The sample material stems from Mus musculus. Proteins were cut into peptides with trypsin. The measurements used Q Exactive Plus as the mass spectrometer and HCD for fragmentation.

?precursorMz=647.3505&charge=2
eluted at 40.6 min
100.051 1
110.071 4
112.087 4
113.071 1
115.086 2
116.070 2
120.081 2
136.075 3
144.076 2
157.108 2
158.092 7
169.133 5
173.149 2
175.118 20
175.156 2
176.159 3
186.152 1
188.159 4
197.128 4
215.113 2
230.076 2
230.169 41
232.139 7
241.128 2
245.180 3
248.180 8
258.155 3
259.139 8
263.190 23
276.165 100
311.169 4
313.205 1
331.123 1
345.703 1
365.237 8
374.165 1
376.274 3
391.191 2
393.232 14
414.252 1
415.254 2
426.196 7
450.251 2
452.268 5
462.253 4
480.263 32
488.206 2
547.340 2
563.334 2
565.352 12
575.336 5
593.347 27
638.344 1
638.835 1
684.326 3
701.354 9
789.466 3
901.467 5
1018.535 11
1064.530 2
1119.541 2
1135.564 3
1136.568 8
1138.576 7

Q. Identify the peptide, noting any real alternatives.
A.
#1 [TMT6plex]-YSIPVNDTR | 0.99

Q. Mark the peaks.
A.
m/z 112.087: imm R-NH3
m/z 136.075: imm Y
m/z 157.108: y1-H2O
m/z 158.092: y1-NH3
m/z 169.133: int(PV-CO)
m/z 175.118: y1
m/z 197.128: int(PV)
m/z 230.076: int(ND)
m/z 230.169: cleaved tag
m/z 258.155: y2-H2O
m/z 259.139: y2-NH3
m/z 276.165: y2
m/z 311.169: int(PVN)
m/z 331.123: int(NDT)
m/z 365.237: a1
m/z 374.165: y3-NH3
m/z 391.191: y3
m/z 393.232: b1
m/z 426.196: int(PVND)
m/z 452.268: a2
m/z 462.253: b2-H2O
m/z 480.263: b2
m/z 488.206: y4-NH3
m/z 565.352: a3
m/z 575.336: b3-H2O
m/z 593.347: b3
m/z 638.344: precursor-H2O²⁺
m/z 638.835: precursor-NH3²⁺
m/z 684.326: y6-NH3
m/z 701.354: y6
m/z 789.466: b5
m/z 901.467: y8
m/z 1018.535: b7

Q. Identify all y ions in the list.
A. y1, y2, y3, y6 and y8.

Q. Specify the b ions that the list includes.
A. b1, b2, b3, b5 and b7.

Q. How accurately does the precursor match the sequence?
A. The mass error is -4.9 ppm, as the calculated m/z is 647.3537.